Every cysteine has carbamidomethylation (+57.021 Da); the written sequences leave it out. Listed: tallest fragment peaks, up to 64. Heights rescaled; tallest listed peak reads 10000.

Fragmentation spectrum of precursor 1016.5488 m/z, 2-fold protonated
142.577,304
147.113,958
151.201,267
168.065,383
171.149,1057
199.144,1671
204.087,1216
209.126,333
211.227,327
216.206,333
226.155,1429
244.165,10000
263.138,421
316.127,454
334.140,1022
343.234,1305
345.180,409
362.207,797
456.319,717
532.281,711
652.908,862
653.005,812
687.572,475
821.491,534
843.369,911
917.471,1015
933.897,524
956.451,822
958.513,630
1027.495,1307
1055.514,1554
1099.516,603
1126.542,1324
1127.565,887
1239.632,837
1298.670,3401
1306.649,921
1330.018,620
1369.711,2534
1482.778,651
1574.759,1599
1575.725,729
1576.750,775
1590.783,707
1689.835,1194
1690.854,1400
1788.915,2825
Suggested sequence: VVYSTLAGEQYHEVLVPK, probability 99%
Modified residues: none; Calculated mass: 2031.0677 Da; Intensity explained: 57%; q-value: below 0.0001; Protein match: Tenascin-R (Tnr, Q8BYI9); Species: Mus musculus; Order taken from the database: S4-L6, G8-Y11, H12-V14
Matched peaks: 147.113 y1+ | 171.149 a2+ | 199.144 b2+ | 226.155 y2-H2O+ | 244.165 y2+ | 263.138 internal VY | 343.234 y3+ | 362.207 b3+ | 456.319 y4+ | 532.281 b5-H2O+ | 821.491 y7+ | 917.471 y16++ | 1298.670 y11+ | 1369.711 y12+ | 1576.750 b14+ | 1689.835 b15+ | 1788.915 b16+

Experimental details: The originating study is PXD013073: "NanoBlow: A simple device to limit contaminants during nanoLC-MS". The sample material stems from Mus musculus. Conditions of this sample: material: brain tryptic digest; dose: 100 ng peptide injected. Proteolysis was carried out with trypsin. Instrument and fragmentation method: Q Exactive, HCD.